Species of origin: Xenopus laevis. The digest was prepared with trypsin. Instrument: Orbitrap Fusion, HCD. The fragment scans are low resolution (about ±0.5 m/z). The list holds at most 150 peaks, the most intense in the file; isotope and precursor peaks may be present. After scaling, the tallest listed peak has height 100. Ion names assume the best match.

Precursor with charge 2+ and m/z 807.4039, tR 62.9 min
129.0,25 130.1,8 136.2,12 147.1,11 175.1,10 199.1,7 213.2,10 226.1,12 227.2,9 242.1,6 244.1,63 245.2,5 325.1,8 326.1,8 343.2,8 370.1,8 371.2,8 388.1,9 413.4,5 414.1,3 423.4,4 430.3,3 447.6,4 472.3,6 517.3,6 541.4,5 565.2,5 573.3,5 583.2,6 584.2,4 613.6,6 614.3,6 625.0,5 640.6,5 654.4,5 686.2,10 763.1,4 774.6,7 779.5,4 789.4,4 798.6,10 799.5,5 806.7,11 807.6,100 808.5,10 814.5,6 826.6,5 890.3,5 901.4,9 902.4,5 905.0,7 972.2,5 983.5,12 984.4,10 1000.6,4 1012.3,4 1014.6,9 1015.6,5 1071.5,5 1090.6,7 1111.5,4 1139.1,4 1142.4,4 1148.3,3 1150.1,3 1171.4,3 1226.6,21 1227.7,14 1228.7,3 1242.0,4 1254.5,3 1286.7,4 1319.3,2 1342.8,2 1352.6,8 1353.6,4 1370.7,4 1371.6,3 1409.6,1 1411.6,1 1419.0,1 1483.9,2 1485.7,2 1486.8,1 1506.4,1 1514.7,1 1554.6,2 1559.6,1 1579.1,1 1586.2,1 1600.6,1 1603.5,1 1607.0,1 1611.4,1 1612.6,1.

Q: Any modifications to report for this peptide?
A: Negative.

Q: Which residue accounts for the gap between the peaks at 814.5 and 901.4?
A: Gap 86.9: serine (S), residue mass 87.0.

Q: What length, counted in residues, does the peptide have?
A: Peptide length = 15 residues.

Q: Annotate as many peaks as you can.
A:
  147.1 y1 +K
  472.3 y4 +LDP
  573.3 y5 +T
  814.5 y7 +QL
  901.4 y8 +S
  1014.6 y9 +L
  1226.6 y11 +PD
  614.3 y11²⁺
  1485.7 y14 +DGS
  388.1 b4
  1142.4 b11
  129.0 y1-H2O
  1111.5 y10-H2O
  226.1 b2-H2O
  370.1 b4-H2O
  371.2 b4-NH3
  583.2 b6-NH3
  1352.6 b13-H2O
  244.1 b2 or y2
  686.2 y6 or y13²⁺
  798.6 p-H2O²⁺
  902.4 y8 iso1
  1015.6 y9 iso1
  1227.7 y11 iso1
  1486.8 y14 iso1

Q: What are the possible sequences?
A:
  QDGSPDLSQLTLDPK: 99%

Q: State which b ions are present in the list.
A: b4 and b11.

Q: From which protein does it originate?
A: Protein kinase domain-containing protein (stk31.S, A0A974HDL3), residues 885 to 899.

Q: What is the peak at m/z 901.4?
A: That peak, m/z 901.4, is y8: the last 8 residues (SQLTLDPK), charge 1+.

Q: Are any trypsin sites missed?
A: No missed sites.